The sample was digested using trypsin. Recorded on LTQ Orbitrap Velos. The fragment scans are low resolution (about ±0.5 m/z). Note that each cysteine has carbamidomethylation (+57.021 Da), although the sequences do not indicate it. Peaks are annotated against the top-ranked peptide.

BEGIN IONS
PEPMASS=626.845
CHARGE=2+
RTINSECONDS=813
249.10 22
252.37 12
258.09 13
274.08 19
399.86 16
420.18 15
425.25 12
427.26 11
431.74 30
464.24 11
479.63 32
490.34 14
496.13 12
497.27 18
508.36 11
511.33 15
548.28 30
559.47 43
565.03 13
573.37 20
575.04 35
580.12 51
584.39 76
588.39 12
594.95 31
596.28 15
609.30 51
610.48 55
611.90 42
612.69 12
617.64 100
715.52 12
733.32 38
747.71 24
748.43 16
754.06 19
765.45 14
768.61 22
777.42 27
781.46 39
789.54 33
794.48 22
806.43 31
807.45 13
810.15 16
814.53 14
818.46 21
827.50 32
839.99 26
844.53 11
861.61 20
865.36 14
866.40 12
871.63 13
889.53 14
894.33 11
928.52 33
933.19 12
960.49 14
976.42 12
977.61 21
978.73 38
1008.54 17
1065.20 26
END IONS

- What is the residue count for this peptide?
  Length: 11 residues.

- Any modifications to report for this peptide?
  No modifications to list.

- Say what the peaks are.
  a2 (249.10), y2-H2O (258.09), b5-H2O (548.28), y5 (559.47), precursor-H2O^2 (617.64), b7-NH3 (748.43), b7 (765.45), y8 (861.61), b9-NH3 (960.49), y9 (976.42), b9 (977.61)

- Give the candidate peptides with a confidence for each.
  * YLDSSKAVIEK | 0.95

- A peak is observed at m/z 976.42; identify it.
  m/z 976.42 represents y9, namely the last 9 residues (DSSKAVIEK), charge 1+.

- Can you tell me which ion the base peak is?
  The peak at m/z 617.64 comes from precursor-H2O^2, that is, the whole peptide after loss of water.

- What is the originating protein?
  Peptidyl-prolyl cis-trans isomerase D (Ppid, Q6DGG0), residues 252 to 262; number of other genes with the same peptide: 1.